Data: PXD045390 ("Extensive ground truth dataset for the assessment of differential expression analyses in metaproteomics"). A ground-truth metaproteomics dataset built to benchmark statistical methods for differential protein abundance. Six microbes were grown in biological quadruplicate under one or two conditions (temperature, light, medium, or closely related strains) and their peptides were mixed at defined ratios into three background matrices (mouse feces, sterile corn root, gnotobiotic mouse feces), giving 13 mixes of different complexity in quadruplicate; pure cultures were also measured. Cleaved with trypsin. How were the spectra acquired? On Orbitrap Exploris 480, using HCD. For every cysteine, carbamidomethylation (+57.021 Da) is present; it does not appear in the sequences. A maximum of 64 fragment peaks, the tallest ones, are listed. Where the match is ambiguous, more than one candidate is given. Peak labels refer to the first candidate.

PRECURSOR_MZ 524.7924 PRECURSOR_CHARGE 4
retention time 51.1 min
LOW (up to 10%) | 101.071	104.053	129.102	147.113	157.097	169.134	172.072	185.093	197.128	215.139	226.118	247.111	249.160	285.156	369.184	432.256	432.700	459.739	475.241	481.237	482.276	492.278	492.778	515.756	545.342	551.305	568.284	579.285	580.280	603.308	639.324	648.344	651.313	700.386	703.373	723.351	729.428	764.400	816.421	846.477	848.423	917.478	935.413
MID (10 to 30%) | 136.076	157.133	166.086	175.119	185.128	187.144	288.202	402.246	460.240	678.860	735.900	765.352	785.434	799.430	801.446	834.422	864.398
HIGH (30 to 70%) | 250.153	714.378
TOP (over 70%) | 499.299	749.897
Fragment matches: y1 +R (175.119); y4 +GAV (402.246); y5 +P (499.299); y5++ (250.153); b3 +RPD (369.184); b6 +AAG (568.284); b7 +A (639.324); b15++ (678.860); b16++ +A (714.378); b17++ +A (749.897); b18++ +V (799.430); y5-NH3 (482.276); int(VP-CO) (169.134); int(VP) (197.128); int(GAP) (226.118)
Peptide: RPDAAGAPAARPAPGAAVPGAVR
Probability: 90%
Alternatives: none in contention
PTMs: none; Theoretical neutral mass: 2095.1399 Da; Mass error: +0.3 ppm; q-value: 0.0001